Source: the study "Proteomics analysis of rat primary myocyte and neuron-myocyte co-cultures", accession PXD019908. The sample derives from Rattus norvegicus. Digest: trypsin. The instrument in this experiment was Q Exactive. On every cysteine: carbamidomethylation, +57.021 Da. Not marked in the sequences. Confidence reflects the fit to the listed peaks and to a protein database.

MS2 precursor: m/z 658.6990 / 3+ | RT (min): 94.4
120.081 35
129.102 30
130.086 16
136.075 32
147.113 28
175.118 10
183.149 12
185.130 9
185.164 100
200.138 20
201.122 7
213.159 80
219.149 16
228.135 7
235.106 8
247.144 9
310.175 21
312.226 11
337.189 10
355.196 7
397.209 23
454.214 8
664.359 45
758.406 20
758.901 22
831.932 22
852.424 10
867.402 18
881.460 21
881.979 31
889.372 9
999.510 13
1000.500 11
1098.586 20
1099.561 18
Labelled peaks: y1 at 147.113, y2 at 310.175, y3 at 397.209, y6 at 664.359, y13++ at 758.406, y14++ at 831.932, y15++ at 881.460, b2 at 213.159, b3 at 312.226, y1-H2O at 129.102, y1-NH3 at 130.086, a2 at 185.164, LS internal at 201.122, VF-CO internal at 219.149, VF internal at 247.144, PGLS internal at 355.196, imm F at 120.081, imm Y at 136.075
Candidates:
1) VLVFPRPVCLEPGLSYK - 90%
Calculated mass: 1973.0808 Da
Precursor mass error: -2.9 ppm
Intensity explained: 69%
Cleavages seen: 7 of 16
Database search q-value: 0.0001
Protein's organism: Rattus norvegicus